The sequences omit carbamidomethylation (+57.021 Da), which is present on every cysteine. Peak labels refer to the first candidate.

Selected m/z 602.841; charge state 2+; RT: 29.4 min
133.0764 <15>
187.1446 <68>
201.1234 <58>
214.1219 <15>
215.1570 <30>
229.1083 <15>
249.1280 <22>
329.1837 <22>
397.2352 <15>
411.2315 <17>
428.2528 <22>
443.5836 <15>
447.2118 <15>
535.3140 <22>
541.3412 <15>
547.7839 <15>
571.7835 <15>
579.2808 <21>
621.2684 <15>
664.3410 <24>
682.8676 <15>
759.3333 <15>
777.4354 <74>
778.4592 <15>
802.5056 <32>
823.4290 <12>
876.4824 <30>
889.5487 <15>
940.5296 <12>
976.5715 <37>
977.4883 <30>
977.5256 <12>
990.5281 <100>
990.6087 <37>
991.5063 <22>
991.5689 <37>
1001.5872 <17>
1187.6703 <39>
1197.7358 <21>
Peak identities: 187.1446 a2; 329.1837 b3; 411.2315 b4-17; 428.2528 b4; 535.3140 y5; 541.3412 b5; 664.3410 y6; 777.4354 y7; 876.4824 y8; 990.5281 y9
Call: TLNVLETLSSK (99%)
Mods: none | Chemical formula: C52H93N13O19 | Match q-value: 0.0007 | Protein's organism: Opisthorchis viverrini | Residues the ladder does not order: T1-L2, T7-K11

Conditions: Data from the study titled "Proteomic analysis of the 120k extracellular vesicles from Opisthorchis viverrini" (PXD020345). The sample comes from Opisthorchis viverrini. Sample details: material: 120k extracellular vesicles from adult worm excretory/secretory products; medium: RPMI 1640 with 1% glucose; extract: intravesicular cargo proteins (sonication release); fraction: gel slice 2. Digested with trypsin. The instrument used was TripleTOF 6600.